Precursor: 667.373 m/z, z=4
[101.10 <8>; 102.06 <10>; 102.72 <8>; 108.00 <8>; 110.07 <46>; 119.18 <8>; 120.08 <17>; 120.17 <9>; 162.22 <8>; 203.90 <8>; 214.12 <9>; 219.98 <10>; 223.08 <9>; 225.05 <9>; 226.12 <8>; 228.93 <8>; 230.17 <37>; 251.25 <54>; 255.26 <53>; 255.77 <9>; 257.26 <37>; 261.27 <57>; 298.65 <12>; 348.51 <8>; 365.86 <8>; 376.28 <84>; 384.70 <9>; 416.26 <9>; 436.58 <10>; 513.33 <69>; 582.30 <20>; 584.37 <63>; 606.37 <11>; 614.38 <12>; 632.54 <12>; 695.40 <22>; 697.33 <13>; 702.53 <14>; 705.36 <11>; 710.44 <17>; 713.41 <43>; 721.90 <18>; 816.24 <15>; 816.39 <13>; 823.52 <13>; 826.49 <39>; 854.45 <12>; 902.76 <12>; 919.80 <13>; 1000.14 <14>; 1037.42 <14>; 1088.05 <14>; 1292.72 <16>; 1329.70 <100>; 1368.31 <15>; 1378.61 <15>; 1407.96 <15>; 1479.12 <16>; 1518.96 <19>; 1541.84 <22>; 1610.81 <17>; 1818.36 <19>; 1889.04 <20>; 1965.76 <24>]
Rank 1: (+229.16)-RVEILC(+57.02)VDDLVNNALEAHK(+229.16) [confident, 99%]
PTMs: a TMT 6/10/11-plex tag on the N-terminus, carbamidomethylation on C6 and a TMT 6/10/11-plex tag on K19; Share of listed intensity explained: 45%; Bond coverage: 9 of 18; Protein: Sperm flagellar protein 2 (MGAL_10B022787, A0A8B6BJV7); Protein's organism: Mytilus galloprovincialis; Precursor neutral mass: 2665.463 Da
Interpreted peaks: 102.06 Imm-E, 110.07 Imm-H, 214.12 VN internal, 230.17 cleaved tag, 376.28 y1, 513.33 y2, 584.37 y3, 614.38 b3, 695.40 y4-H2O, 710.44 b4-NH3, 713.41 y4, 721.90 b10^2, 823.52 b5-NH3, 826.49 y5, 1329.70 b9, 1541.84 b11

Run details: Sampled organism(s): Mytilus galloprovincialis. The sample: run type: fraction series; material: gills; mixed conditions: control, solvent control (acetone) and TDCPP 10 µg/L at 7 and 28 days; extract: high pH reversed-phase peptide fraction; fraction: fraction 5. Protein cleavage by trypsin. Mass spectrometer used: LTQ Orbitrap Elite.